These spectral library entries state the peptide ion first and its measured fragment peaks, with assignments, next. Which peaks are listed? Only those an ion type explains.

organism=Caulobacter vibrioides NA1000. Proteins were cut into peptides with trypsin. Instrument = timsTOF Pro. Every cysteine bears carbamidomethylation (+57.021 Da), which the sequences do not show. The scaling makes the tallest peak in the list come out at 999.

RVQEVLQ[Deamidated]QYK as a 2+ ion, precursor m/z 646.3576
256.177, int 12 <b2>
310.175, int 77 <y2>
420.223, int 39 <y3-18>
421.209, int 53 <y3-17>
427.747, int 12 <b7(2+)>
438.233, int 10 <y3>
483.261, int 10 <b8-17(2+)>
496.250, int 47 <b4-17>
513.279, int 34 <b4>
567.279, int 50 <y4>
584.353, int 18 <a5>
612.345, int 90 <b5>
637.842, int 23 <parent-17(2+)>
638.344, int 26 <parent-17(2+) M+1>
680.364, int 12 <y5>
725.432, int 198 <b6>
779.426, int 10 <y6>
837.461, int 15 <b7-17>
854.471, int 121 <b7>
954.540, int 37 <a8>
964.529, int 12 <b8-18>
982.524, int 111 <b8>
1291.703, int 999 <parent>
Confidence: 99%

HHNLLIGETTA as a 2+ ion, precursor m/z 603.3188
270.109, int 207 <int. GET-18>
275.124, int 229 <b2>
288.118, int 260 <int. GET>
341.219, int 92 <int. NLL>
371.159, int 166 <b3-18>
389.165, int 130 <b3>
393.227, int 127 <b7(2+)>
457.744, int 143 <b8(2+)>
460.199, int 195 <y5-18>
474.254, int 98 <a4>
478.277, int 304 <int. HNLL>
499.766, int 315 <b9-17(2+)>
502.248, int 370 <b4>
508.270, int 219 <b9(2+)>
615.336, int 999 <b5>
728.418, int 744 <b6>
785.444, int 98 <b7>
897.465, int 132 <b8-17>
914.483, int 629 <b8>
1015.541, int 97 <b9>
1098.568, int 594 <b10-18>
Confidence: 99%

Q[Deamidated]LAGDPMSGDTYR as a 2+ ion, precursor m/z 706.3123
215.136, int 29 <a2>
243.134, int 42 <b2>
296.160, int 39 <b3-18>
353.186, int 40 <b4-18>
415.179, int 19 <y7(2+)>
422.203, int 80 <y3-17>
439.228, int 58 <y3>
454.704, int 18 <y8-18(2+)>
458.226, int 26 <a5>
468.207, int 21 <b5-18>
486.217, int 86 <b5>
521.219, int 23 <y9(2+)>
576.247, int 17 <y11-18(2+)>
583.272, int 22 <b6>
585.250, int 27 <y11(2+)>
611.277, int 89 <y5>
696.293, int 21 <b7-18>
697.303, int 28 <parent-18(2+)>
698.306, int 239 <y6>
714.308, int 56 <b7>
829.354, int 105 <y7>
909.387, int 27 <y8-17>
926.405, int 999 <y8>
1041.425, int 40 <y9>
1098.464, int 40 <y10>
1099.460, int 47 <y10 M+1>
1169.490, int 89 <y11>
Confidence: 99%

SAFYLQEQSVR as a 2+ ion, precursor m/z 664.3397
242.149, int 16 <int. LQ>
274.187, int 20 <y2>
283.143, int 163 <int. FY-28>
306.144, int 280 <b3>
311.138, int 100 <int. FY>
344.191, int 11 <y3-17>
361.218, int 111 <y3>
371.195, int 14 <int. LQE>
373.693, int 12 <y6(2+)>
382.175, int 28 <int. AFY>
405.215, int 18 <int. YLQ>
424.222, int 27 <int. FYL>
441.214, int 104 <a4>
451.198, int 37 <b4-18>
469.208, int 165 <b4>
471.269, int 10 <y4-18>
472.251, int 30 <y4-17>
489.278, int 210 <y4>
499.253, int 11 <int. LQEQ>
534.254, int 16 <int. YLQE>
554.297, int 55 <a5>
564.281, int 31 <b5-18>
576.290, int 11 <y9-18(2+)>
582.292, int 72 <b5>
600.309, int 25 <y5-18>
601.292, int 20 <y5-17>
618.321, int 462 <y5>
746.380, int 999 <y6>
839.397, int 21 <b7>
842.439, int 78 <y7-17>
859.464, int 969 <y7>
1005.501, int 62 <y8-17>
1022.527, int 538 <y8>
1152.578, int 29 <y9-17>
1169.596, int 192 <y9>
1327.666, int 21 <parent>
Confidence: 99%

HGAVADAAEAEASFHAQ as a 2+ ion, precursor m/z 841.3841
266.124, int 11 <b3>
355.171, int 23 <y3>
365.193, int 30 <b4>
436.226, int 18 <b5>
551.261, int 24 <b6>
622.294, int 34 <b7>
693.337, int 23 <b8>
723.822, int 11 <b15-18(2+)>
789.356, int 12 <y7>
843.362, int 13 <y8-17>
1060.474, int 12 <y10>
1317.556, int 12 <y13>
1464.650, int 60 <b15>
1535.687, int 40 <b16>
1681.756, int 999 <parent>
Confidence: 99%

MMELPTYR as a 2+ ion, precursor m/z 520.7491
235.094, int 125 <a2>
261.090, int 35 <int. ME>
263.086, int 40 <b2>
268.641, int 21 <y4(2+)>
321.153, int 16 <y2-17>
338.179, int 19 <y2>
364.137, int 14 <a3>
392.130, int 280 <b3>
422.206, int 24 <y3-17>
439.223, int 29 <y3>
518.275, int 20 <y4-18>
536.282, int 999 <y4>
632.331, int 41 <y5-17>
649.370, int 401 <y5>
760.400, int 95 <y6-18>
761.377, int 23 <y6-17>
778.409, int 682 <y6>
909.455, int 157 <y7>
Confidence: 99%